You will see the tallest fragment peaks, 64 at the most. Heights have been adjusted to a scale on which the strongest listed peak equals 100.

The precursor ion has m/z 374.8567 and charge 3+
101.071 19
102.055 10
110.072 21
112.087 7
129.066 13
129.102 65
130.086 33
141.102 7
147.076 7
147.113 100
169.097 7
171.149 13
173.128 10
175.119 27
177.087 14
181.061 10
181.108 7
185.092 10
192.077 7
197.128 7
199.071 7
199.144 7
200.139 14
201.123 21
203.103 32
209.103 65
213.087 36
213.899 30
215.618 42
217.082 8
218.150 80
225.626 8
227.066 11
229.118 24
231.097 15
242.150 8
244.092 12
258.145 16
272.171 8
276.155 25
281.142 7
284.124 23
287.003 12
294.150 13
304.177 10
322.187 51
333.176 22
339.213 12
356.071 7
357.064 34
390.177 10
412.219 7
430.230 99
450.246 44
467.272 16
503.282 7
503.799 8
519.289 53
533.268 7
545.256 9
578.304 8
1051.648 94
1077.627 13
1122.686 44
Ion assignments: y1 +K = 147.11; y2 +A = 218.15; y3 +D = 333.18; y4 +P = 430.23; y4(2+) = 215.62; y5 +D = 545.26; b2 +AH = 209.10; b3 +L = 322.19; b4 +Q = 450.25; b4(2+) = 225.63; b5 +Q = 578.30; y1-H2O = 129.10; y1-NH3 = 130.09; y2-H2O = 200.14; y2-NH3 = 201.12; y4-H2O = 412.22; b3-H2O = 304.18; b5-NH3(2+) = 281.14; a2 = 181.11; int(DP-CO) = 185.09; int(DP) = 213.09; int(LQ) = 242.15; int(QD) = 244.09; int(PDA) = 284.12; Imm-Q = 101.07; Imm-H = 110.07
Peptide: AHLQQDPDAK (confidence 99%)
Modified residues: none; Molecular formula: C47H75N15O17; Monoisotopic mass: 1121.5465 Da; Error: +1.5 ppm; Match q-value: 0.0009; Source protein: S-adenosylmethionine synthase isoform type-2 (MAT2A, P31153); Position in protein: 44-53; Species: Homo sapiens; Observed mass: 1121.548 Da

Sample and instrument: The sample comes from Homo sapiens. Protease for the digest: trypsin. For these measurements the instrument was Q Exactive HF. These are deconvoluted peaks, so an ion of higher charge, the precursor included, can appear at its 1+ m/z.